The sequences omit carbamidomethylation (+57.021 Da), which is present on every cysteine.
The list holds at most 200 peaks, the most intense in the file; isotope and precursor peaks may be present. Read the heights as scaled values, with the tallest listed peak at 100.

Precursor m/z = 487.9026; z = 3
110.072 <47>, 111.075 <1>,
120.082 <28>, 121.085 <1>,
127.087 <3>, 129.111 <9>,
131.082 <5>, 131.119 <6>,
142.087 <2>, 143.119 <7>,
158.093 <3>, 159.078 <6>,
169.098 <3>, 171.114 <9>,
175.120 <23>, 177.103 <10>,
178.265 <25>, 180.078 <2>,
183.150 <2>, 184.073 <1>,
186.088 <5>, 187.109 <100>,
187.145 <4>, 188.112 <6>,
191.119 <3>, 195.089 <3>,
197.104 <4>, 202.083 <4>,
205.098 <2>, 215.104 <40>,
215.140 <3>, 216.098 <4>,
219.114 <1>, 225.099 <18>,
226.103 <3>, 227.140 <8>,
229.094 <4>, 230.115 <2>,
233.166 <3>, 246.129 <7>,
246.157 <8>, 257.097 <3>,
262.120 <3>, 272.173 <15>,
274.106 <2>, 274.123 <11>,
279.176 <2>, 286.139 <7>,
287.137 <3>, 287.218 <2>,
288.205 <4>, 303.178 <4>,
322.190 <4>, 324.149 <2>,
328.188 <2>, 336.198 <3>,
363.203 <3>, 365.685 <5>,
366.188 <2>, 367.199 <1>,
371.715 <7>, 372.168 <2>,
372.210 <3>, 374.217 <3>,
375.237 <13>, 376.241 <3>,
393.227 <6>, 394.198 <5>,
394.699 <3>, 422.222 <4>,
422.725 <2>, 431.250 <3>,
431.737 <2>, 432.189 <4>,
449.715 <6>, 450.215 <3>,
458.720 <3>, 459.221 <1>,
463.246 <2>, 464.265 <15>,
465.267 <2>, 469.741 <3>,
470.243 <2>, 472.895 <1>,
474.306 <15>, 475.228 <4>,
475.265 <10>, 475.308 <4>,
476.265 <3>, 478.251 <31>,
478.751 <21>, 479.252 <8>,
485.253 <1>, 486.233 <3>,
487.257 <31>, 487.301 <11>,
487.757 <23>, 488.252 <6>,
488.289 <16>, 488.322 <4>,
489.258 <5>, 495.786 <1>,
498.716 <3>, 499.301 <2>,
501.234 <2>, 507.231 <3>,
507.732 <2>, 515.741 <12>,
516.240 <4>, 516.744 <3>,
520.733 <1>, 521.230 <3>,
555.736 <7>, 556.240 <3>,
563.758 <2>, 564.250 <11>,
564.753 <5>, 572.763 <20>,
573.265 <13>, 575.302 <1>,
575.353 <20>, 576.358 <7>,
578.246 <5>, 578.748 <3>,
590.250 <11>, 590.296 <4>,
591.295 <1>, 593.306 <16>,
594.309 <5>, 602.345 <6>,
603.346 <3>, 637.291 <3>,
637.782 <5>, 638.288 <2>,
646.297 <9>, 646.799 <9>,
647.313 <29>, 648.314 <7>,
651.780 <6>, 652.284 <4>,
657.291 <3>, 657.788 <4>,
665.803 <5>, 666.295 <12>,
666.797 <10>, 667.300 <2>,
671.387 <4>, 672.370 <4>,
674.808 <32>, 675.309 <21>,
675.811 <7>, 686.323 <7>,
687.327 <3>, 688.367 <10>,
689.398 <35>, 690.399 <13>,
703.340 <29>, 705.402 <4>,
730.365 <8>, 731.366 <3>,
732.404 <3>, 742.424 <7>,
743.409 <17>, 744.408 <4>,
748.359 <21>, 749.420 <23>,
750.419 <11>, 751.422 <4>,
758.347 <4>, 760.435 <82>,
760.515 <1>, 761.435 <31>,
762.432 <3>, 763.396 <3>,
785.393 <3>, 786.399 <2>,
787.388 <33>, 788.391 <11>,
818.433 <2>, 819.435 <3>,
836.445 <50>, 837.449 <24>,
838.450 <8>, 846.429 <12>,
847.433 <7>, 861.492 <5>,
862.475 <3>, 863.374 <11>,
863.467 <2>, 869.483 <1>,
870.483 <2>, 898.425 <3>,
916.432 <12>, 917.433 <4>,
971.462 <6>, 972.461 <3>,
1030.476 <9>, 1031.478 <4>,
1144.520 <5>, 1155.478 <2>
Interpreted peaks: 175.120 y1, 322.190 y2, 393.227 y3, 464.265 y4, 593.306 y5, 730.365 y6, 365.685 y6²⁺, 787.388 y7, 394.198 y7²⁺, 916.432 y8, 458.720 y8²⁺, 1030.476 y9, 515.741 y9²⁺, 1144.520 y10, 572.763 y10²⁺, 646.297 y11²⁺, 674.808 y12²⁺, 171.114 b2, 158.093 y1-NH3, 575.302 y5-H2O, 898.425 y8-H2O, 449.715 y8-H2O²⁺, 507.231 y9-NH3²⁺, 563.758 y10-H2O²⁺, 564.250 y10-NH3²⁺, 637.291 y11-H2O²⁺, 637.782 y11-NH3²⁺, 665.803 y12-H2O²⁺, 666.295 y12-NH3²⁺, 143.119 a2, 110.072 immonium H, 120.082 immonium F, 111.075 immonium H iso1, 121.085 immonium F iso1, 366.188 y6²⁺ iso1, 394.699 y7²⁺ iso1, 450.215 y8-H2O²⁺ iso1, 459.221 y8²⁺ iso1, 465.267 y4 iso1, 507.732 y9-NH3²⁺ iso1, 516.240 y9²⁺ iso1, 516.744 y9²⁺ iso2, 564.753 y10-NH3²⁺ iso1, 573.265 y10²⁺ iso1, 594.309 y5 iso1, 638.288 y11-NH3²⁺ iso1, 646.799 y11²⁺ iso1, 666.797 y12-NH3²⁺ iso1, 667.300 y12-NH3²⁺ iso2, 675.309 y12²⁺ iso1, 675.811 y12²⁺ iso2, 731.366 y6 iso1, 788.391 y7 iso1, 917.433 y8 iso1, 1031.478 y9 iso1
Best match: LGFNNEGHEAAFR
Certainty: high, 99%
Mods: none | Calculated monoisotopic mass: 1460.6797 Da | Error: +4.3 ppm | Bonds covered: 12 of 12 | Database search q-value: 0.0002 | Protein: Dihydroorotate dehydrogenase (quinone) (pyrD, Q2KCS8)
Further peaks fit a co-eluting peptide: DVANTVSLR (2+, m/z 487.77): 215.104 b2, 286.139 b3, 288.205 y2, 375.237 y3, 474.306 y4, 501.234 b5, 575.353 y5, 689.398 y6, 760.435 y7

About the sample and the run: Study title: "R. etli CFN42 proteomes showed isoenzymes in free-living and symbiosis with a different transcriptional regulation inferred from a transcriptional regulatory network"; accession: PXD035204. The sample was prepared from Rhizobium etli CFN 42. Recorded for this sample: strain: CFN42; material: bacteroids from root nodules; setting: symbiosis with Phaseolus vulgaris; time: 18 days post-inoculation. The sample was digested using trypsin. Spectra were acquired by HCD fragmentation; the instrument was LTQ.